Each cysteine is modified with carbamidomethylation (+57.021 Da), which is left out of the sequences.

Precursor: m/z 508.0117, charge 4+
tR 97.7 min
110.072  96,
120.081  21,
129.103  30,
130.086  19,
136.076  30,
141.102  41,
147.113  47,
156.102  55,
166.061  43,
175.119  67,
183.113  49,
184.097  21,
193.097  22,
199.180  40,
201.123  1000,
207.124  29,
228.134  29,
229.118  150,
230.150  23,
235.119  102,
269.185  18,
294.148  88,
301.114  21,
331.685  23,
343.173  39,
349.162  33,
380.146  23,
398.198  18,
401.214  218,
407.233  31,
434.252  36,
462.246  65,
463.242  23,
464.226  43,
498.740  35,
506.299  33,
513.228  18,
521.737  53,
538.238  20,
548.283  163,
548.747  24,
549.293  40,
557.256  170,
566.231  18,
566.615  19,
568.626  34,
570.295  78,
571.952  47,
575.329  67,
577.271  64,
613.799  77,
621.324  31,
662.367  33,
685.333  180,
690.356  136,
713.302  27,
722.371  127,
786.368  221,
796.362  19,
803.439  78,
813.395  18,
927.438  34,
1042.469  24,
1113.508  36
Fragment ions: 175.119 [y1 +R], 401.214 [y3 +PE], 548.283 [y4 +F], 685.333 [y5 +H], 343.173 [y5 2+], 813.395 [y6 +Q], 927.438 [y7 +N], 464.226 [y7 2+], 1042.469 [y8 +D], 521.737 [y8 2+], 1113.508 [y9 +A], 557.256 [y9 2+], 613.799 [y10 2+ +I], 568.626 [y15 3+], 229.118 [b2 +DI], 577.271 [b6], 690.356 [b7 +I], 803.439 [b8 +L], 398.198 [y6-H2O 2+], 513.228 [y8-NH3 2+], 548.747 [y9-NH3 2+], 201.123 [a2], 207.124 [int PH-CO], 228.134 [int GGI], 235.119 [int PH], 301.114 [int ADN], 349.162 [int PHGG], 462.246 [int PHGGI], 575.329 [int PHGGIL], 110.072 [H immonium], 120.081 [F immonium]
Best candidate: DIPHGGILIADNQHFPER, 99%
Calculated mass: 2028.0177 Da
Mass error: -0.0 ppm
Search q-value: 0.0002
Protein match: AAEL008829-PA (AaeL_AAEL008829, A0A1S4FKP5)
Residues: 2025-2042

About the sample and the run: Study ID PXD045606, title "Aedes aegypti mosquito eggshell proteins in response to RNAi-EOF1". Derived from Aedes aegypti aegypti. Sample conditions: material: eggshell from mature ovarian follicles; extract: 6 M guanidine hydrochloride extraction, gel band; time: 4 days after blood meal. Proteolysis was carried out with trypsin. The instrument in this experiment was Q Exactive Plus.